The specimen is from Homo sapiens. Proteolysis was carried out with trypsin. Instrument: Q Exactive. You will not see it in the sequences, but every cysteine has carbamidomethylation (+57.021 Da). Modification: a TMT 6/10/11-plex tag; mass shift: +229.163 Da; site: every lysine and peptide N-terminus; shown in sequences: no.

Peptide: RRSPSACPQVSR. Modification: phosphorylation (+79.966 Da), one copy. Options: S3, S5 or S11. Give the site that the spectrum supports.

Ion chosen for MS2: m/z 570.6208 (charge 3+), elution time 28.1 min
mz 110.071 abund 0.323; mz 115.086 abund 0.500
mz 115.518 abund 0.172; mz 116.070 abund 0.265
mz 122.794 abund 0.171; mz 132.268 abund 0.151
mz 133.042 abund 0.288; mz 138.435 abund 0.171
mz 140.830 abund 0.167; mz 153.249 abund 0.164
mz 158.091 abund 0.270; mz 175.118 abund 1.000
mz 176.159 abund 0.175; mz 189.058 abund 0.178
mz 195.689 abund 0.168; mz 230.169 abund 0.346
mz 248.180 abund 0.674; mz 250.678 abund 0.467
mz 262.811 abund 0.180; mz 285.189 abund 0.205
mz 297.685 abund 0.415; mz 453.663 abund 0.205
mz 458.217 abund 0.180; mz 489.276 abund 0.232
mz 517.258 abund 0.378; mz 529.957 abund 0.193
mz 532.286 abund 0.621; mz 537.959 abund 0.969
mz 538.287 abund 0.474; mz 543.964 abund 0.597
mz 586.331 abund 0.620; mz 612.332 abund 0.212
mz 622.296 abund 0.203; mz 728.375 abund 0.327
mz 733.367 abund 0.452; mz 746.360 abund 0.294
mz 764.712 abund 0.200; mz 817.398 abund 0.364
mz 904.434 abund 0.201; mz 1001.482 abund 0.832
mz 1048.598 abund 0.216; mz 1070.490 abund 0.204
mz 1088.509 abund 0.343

The modification is placed on S3, which gives RRS(ph)PSACPQVSR. S3 fits y8 at 904.434 and y9 at 1001.482; the alternative, S5, fails to. The ions y5 at 586.331, y7 at 817.398 and y9 at 1001.482 fit S3 and not S11.

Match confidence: firm
Ions assigned:
| m/z | ion |
|---|---|
| 175.118 | y1 |
| 537.959 | precursor-98^3+ |
| 1001.482 | y9 |
| 586.331 | y5 |
| 817.398 | y7 |
| 230.169 | tag ion |
| 746.360 | y6 |
| 133.042 | C(cam) immonium |
| 158.091 | y1-17 |
| 489.276 | y4 |
| 1070.490 | y10-98 |
| 904.434 | y8 |